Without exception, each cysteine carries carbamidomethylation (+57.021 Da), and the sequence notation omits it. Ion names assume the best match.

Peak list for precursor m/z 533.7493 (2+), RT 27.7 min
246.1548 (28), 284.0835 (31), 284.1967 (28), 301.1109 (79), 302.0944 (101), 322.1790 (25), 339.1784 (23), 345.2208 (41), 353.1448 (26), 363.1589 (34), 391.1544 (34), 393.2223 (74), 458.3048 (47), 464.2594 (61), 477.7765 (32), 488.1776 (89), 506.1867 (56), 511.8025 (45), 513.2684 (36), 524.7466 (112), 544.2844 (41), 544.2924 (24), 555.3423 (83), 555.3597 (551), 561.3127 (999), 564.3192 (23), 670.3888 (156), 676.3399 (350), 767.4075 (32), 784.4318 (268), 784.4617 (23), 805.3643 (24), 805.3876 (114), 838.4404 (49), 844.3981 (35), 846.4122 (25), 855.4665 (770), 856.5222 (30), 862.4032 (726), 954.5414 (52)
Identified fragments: [(561.3127, "y5"), (862.4032, "y8"), (676.3399, "y6"), (805.3876, "y7"), (524.7466, "parent-H2O++"), (488.1776, "b5-H2O"), (393.2223, "y3"), (464.2594, "y4"), (506.1867, "b5"), (544.2844, "y5-NH3"), (844.3981, "y8-H2O")]
Suggested sequence: GFGEDPAAFR
Match probability: 99%
Not ruled out: none
Mods: none | Chemical formula: C48H67N13O15 | Calculated monoisotopic mass: 1065.4880 Da | Bonds covered: 6 of 9 | From protein: Acetyl ornithine aminotransferase (CCNA_03233, A0A0H3CBV1) | Protein's organism: Caulobacter vibrioides | Precursor neutral mass: 1065.484 Da | Peptide ends: one end was not made by the enzyme

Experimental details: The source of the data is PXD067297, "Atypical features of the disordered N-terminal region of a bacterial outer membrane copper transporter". Taxon: Caulobacter vibrioides NA1000. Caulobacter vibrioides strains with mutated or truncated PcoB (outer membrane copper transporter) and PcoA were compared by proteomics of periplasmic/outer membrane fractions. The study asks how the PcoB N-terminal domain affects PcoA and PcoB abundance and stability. Digestion was done with trypsin. The mass spectrometer used for acquisition was timsTOF Pro.